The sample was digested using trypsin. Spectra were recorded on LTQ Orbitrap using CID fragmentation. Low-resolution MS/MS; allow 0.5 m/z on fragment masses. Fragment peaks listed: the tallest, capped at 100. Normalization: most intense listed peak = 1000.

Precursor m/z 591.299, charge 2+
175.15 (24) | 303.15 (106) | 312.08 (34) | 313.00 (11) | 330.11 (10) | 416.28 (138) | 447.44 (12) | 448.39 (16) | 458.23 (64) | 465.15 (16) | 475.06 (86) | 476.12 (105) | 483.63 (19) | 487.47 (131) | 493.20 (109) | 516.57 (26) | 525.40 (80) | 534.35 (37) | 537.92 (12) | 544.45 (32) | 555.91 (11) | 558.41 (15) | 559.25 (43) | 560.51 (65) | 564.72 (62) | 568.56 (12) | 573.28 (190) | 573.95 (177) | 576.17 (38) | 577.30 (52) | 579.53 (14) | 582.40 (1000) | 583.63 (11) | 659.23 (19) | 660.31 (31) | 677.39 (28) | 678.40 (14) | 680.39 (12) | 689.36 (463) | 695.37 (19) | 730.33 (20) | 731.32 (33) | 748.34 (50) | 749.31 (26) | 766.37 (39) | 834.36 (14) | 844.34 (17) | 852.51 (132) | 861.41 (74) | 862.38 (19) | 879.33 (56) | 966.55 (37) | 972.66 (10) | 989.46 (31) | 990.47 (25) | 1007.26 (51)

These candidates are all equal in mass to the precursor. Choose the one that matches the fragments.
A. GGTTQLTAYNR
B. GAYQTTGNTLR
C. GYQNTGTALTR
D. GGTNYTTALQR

Candidate D: GGTNYTTALQR. b and y ions with a match: 9 for A, 3 for B, 3 for C and 15 for D.

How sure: high, 99%
Matched peaks: 175.15 y1; 303.15 y2; 416.28 y3; 487.47 y4; 689.36 y6; 852.51 y7; 966.55 y8; 534.35 y9^2+; 493.20 b5; 766.37 b8; 879.33 b9; 525.40 y9-H2O^2+; 312.08 b4-H2O; 476.12 b5-NH3; 576.17 b6-H2O; 577.30 b6-NH3; 677.39 b7-H2O; 748.34 b8-H2O; 861.41 b9-H2O; 989.46 b10-H2O; 475.06 b5-H2O or y8-H2O^2+; 582.40 prec-H2O^2+; 678.40 b7-H2O iso1